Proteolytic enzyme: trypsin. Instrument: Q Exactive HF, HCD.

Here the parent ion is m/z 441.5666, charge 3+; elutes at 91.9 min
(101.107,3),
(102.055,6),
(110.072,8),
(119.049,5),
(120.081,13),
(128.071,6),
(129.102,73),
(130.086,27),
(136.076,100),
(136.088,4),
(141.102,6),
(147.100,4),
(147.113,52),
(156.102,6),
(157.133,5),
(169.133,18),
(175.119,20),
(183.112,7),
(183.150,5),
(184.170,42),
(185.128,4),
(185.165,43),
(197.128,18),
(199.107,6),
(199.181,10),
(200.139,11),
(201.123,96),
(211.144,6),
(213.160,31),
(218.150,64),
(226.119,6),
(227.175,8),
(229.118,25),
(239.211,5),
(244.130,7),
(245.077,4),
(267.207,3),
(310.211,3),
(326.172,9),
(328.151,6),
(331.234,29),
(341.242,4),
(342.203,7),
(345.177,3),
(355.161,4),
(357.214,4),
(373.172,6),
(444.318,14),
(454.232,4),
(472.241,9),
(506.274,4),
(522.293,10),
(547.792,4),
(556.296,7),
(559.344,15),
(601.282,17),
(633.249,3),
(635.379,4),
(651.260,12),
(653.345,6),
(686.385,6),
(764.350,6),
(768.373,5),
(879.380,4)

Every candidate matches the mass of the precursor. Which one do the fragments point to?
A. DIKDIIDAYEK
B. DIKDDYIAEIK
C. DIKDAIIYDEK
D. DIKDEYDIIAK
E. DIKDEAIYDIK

It is D, DIKDEYDIIAK.

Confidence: firm, 99%
Peak annotations: 147.113: y1; 218.150: y2; 331.234: y3; 444.318: y4; 559.344: y5; 547.792: y9++; 229.118: b2; 357.214: b3; 472.241: b4; 601.282: b5; 764.350: b6; 879.380: b7; 129.102: y1-H2O; 130.086: y1-NH3; 200.139: y2-H2O; 454.232: b4-H2O; 201.123: a2; 157.133: internal-IA-CO; 185.128: internal-IA; 199.181: internal-II-CO; 227.175: internal-II; 244.130: internal-KD; 245.077: internal-DE; 342.203: internal-DII; 355.161: internal-KDE-H2O; 373.172: internal-KDE; 101.107: K immonium; 102.055: E immonium; 136.076: Y immonium